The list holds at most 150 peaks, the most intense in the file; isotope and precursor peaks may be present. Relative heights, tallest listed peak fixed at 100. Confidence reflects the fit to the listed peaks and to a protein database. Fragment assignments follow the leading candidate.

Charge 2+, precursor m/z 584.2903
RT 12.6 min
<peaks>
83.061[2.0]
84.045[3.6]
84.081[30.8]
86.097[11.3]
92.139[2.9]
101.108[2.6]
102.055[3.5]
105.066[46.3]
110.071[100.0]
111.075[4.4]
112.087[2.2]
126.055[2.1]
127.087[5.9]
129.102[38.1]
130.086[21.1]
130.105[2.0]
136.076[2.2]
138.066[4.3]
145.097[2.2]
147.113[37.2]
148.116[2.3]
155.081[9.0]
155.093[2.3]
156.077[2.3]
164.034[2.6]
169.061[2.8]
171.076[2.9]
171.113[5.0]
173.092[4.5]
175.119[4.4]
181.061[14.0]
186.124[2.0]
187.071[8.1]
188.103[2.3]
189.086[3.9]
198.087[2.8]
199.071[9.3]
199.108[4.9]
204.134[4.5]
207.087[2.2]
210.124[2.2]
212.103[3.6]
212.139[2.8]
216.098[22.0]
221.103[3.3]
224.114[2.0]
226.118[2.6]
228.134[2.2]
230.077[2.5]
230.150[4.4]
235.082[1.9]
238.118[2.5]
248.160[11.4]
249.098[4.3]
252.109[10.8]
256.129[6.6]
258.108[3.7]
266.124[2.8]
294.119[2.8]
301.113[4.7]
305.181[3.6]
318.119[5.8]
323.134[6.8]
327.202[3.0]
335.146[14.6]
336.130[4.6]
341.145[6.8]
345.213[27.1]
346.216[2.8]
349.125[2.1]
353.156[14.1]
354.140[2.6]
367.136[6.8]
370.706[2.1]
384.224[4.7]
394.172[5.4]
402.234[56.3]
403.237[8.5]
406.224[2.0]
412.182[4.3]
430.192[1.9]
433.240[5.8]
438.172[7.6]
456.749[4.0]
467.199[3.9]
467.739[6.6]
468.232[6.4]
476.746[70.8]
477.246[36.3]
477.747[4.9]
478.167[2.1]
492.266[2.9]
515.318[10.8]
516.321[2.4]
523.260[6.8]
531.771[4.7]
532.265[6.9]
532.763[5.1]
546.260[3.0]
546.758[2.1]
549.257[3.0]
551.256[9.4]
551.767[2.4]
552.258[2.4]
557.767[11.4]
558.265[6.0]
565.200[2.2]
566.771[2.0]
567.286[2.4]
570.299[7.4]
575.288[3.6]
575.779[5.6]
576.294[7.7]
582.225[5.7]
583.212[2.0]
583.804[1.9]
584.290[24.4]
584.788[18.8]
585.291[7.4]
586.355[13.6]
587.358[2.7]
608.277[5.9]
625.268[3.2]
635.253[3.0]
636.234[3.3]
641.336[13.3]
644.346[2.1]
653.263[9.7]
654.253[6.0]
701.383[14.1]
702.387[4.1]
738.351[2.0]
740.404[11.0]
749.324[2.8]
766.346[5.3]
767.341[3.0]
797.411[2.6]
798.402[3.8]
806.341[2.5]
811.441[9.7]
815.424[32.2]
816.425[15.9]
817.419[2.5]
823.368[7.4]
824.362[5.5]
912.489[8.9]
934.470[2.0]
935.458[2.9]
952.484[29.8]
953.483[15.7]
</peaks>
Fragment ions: 147.113 = y1 +K, 248.160 = y2 +T, 345.213 = y3 +P, 402.234 = y4 +G, 515.318 = y5 +L, 586.355 = y6 +A, 701.383 = y7 +D, 815.424 = y8 +N, 952.484 = y9 +H, 476.746 = y9++, 216.098 = b2 +SQ, 353.156 = b3 +H, 467.199 = b4 +N, 582.225 = b5 +D, 653.263 = b6 +A, 766.346 = b7 +L, 823.368 = b8 +G, 129.102 = y1-H2O, 130.086 = y1-NH3, 230.150 = y2-H2O, 327.202 = y3-H2O, 384.224 = y4-H2O, 797.411 = y8-H2O, 798.402 = y8-NH3, 934.470 = y9-H2O, 935.458 = y9-NH3, 467.739 = y9-H2O++, 468.232 = y9-NH3++, 531.771 = y10-H2O++, 532.265 = y10-NH3++, 198.087 = b2-H2O, 199.071 = b2-NH3, 335.146 = b3-H2O, 336.130 = b3-NH3, 565.200 = b5-NH3, 635.253 = b6-H2O, 636.234 = b6-NH3, 749.324 = b7-NH3, 806.341 = b8-NH3, 188.103 = a2, 625.268 = a6, 738.351 = a7, 575.288 = precursor-H2O++, 575.779 = precursor-NH3++, 584.290 = precursor++, 127.087 = internal-GP-CO, 155.081 = internal-GP, 171.113 = internal-LG, 187.071 = internal-DA, 199.108 = internal-PT, 224.114 = internal-HN-CO, 230.077 = internal-ND, 238.118 = internal-GPT-H2O, 252.109 = internal-HN, 256.129 = internal-GPT, 266.124 = internal-QH, 301.113 = internal-NDA, 367.136 = internal-HND, 438.172 = internal-HNDA, 84.045 = immonium Q-NH3, 84.081 = immonium K-NH3, 86.097 = immonium L/I, 101.108 = immonium K, 110.071 = immonium H, 111.075 = immonium H 13C, 130.105 = y1-H2O 13C, 148.116 = y1 13C, 346.216 = y3 13C, 403.237 = y4 13C, 477.246 = y9++ 13C, 477.747 = y9++ 13C2, 516.321 = y5 13C, 532.763 = y10-NH3++ 13C, 584.788 = precursor++ 13C, 585.291 = precursor++ 13C2, 587.358 = y6 13C, 702.387 = y7 13C, 816.425 = y8 13C, 953.483 = y9 13C
ID: SQHNDALGPTK
Chance of being right: 0.99
Modifications: none
Monoisotopic mass: 1166.5680 Da
Share of listed intensity explained: 73%
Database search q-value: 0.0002
Protein's organism: Coprothermobacter proteolyticus
Precursor neutral mass: 1166.566 Da
Residues whose order the peaks leave open: S1-Q2

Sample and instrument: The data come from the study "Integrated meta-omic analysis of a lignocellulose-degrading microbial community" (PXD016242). Sample conditions: organism: SEM1b microbial consortium (Ruminiclostridium thermocellum, Coprothermobacter proteolyticus, Methanothermobacter thermautotrophicus and others); material: cells from culture; medium: spruce cellulose medium; time: 23 h. The sample was digested using trypsin. The instrument in this experiment was Q Exactive; ions were fragmented by HCD.